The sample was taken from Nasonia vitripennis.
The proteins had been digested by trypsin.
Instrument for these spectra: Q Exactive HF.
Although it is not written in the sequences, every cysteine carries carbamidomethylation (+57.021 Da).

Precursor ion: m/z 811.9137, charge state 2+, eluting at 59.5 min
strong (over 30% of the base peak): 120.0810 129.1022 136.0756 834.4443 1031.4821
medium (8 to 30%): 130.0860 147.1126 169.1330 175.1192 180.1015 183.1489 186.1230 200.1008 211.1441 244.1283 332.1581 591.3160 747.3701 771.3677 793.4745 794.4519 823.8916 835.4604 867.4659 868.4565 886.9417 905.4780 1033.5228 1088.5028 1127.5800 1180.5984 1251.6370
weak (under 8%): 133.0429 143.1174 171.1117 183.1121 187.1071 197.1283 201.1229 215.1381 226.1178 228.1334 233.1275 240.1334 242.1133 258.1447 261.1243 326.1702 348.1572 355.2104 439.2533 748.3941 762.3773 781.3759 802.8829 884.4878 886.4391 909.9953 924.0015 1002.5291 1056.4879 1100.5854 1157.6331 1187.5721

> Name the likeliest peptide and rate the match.
AQTAAFQAPSLAQYR 90%

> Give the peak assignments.
175.12 y1 +R | 834.44 y7 | 905.48 y8 +A | 1033.52 y9 +Q | 1180.60 y10 +F | 1251.64 y11 +A | 200.10 b2 +AQ | 886.44 b9 | 771.37 b8-18 | 226.12 internal-TAA-18 | 244.13 internal-TAA | 120.08 imm. F | 136.08 imm. Y

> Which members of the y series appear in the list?
y1, y7, y8, y9, y10 and y11.